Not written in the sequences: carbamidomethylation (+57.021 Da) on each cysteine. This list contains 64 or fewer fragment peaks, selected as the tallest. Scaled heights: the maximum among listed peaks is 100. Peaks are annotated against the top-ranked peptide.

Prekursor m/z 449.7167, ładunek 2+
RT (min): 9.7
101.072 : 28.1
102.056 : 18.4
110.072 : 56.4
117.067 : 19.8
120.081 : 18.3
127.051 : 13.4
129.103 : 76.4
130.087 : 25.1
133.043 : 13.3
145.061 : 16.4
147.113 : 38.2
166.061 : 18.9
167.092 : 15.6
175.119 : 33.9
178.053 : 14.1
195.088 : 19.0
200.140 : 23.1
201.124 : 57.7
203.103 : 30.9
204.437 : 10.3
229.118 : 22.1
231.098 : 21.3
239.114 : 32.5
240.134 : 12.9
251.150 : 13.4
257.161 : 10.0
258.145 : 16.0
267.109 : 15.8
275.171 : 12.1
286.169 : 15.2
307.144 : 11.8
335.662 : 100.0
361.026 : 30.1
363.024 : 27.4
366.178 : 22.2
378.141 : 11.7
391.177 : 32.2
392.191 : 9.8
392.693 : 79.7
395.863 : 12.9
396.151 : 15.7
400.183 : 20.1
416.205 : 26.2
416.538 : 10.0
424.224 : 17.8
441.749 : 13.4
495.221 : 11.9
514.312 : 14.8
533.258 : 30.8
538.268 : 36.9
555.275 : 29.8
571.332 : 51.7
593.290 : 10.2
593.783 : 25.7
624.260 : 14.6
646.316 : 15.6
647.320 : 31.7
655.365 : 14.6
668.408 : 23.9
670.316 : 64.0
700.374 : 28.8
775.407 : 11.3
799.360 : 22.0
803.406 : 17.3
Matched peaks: 101.072 -> Imm-Q, 102.056 -> Imm-E, 110.072 -> Imm-H, 129.103 -> y(1)-18, 130.087 -> y(1)-17, 147.113 -> y(1), 201.124 -> a(2), 229.118 -> b(2), 257.161 -> y(2)-18, 258.145 -> y(2)-17, 275.171 -> y(2), 335.662 -> y(5)^2, 366.178 -> b(3), 378.141 -> int. EHE-18, 391.177 -> y(6)-18^2, 396.151 -> int. EHE, 400.183 -> y(6)^2, 495.221 -> b(4), 533.258 -> y(4), 624.260 -> b(5), 670.316 -> y(5), 799.360 -> y(6)
Best match: VEHEEQK (almost certain)
Modified residues: none
Chemical formula: C37H59N11O15
Monoisotopic mass: 897.4192 Da
Backbone bonds with an ion: 6 of 6
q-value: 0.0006
From protein: Splicing factor C9orf78 (C9orf78, Q9NZ63)
Location: 130-136
Taxon: Homo sapiens
Neutral mass: 897.419 Da
Order not shown by the fragments: none

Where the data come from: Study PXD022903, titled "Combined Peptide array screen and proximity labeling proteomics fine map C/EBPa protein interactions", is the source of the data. Origin (species): Homo sapiens. Recorded for this sample: strain: NB4; material: cells; extract: neutravidin pulldown of biotinylated proteins; method: BioID, label-free DDA, Q Exactive HF-X. The protein sample was treated with trypsin for digestion. Fragmented by HCD.